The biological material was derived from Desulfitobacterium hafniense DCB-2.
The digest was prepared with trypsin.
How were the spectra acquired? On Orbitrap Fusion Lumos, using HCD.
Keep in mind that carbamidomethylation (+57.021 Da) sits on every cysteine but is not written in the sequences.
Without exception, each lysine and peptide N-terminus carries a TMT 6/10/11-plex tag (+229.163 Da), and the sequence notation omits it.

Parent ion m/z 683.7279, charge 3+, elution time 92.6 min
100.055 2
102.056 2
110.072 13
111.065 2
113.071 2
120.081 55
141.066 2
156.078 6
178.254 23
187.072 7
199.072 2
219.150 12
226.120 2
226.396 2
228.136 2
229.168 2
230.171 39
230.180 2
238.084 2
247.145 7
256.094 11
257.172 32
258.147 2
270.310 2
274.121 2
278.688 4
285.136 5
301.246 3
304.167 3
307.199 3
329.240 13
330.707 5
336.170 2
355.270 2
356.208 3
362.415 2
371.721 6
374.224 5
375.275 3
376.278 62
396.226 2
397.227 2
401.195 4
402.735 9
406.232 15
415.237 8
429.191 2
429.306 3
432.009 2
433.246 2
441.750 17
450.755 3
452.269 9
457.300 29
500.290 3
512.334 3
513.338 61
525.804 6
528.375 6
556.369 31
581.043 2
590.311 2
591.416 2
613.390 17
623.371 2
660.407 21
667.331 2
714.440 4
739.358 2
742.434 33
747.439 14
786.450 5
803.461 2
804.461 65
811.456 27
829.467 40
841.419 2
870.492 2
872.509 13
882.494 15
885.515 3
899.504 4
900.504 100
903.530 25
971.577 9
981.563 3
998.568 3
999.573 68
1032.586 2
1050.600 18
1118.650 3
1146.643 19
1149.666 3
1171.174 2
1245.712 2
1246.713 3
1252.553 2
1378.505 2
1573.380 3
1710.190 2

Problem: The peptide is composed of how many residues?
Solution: 15 amino acid residues.

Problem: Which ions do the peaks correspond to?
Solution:
y1: 376.278
y2: 513.338
y2 2+: 257.172
y3: 660.407
y3 2+: 330.707
y4: 747.439
y4 2+: 374.224
y5: 804.461
y5 2+: 402.735
y6: 903.530
y6 2+: 452.269
y7: 1050.600
y7 2+: 525.804
y8: 1149.666
b1: 329.240
b2: 457.300
b3: 556.369
b4: 613.390
b5: 742.434
b6: 829.467
b7: 900.504
b8: 999.573
b9: 1146.643
b10: 1245.712
y5-H2O: 786.450
y6-H2O: 885.515
y7-H2O: 1032.586
b6-H2O: 811.456
b7-H2O: 882.494
b8-H2O: 981.563
a1: 301.246
a2: 429.306
a3: 528.375
a5: 714.440
a7: 872.509
a8: 971.577
a9: 1118.650
internal GE: 187.072
internal VF-CO: 219.150
internal QV: 228.136
internal VF: 247.145
internal SAV: 258.147
internal FH: 285.136
internal FVG: 304.167
internal GSFH: 429.191
imm. E: 102.056
imm. H: 110.072
imm. F: 120.081
whole tag: 230.171
b10 isotope: 1246.713

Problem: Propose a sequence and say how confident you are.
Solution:
* VQVGESAVFVGSFHK	99%

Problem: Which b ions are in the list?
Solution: b1, b2, b3, b4, b5, b6, b7, b8, b9 and b10.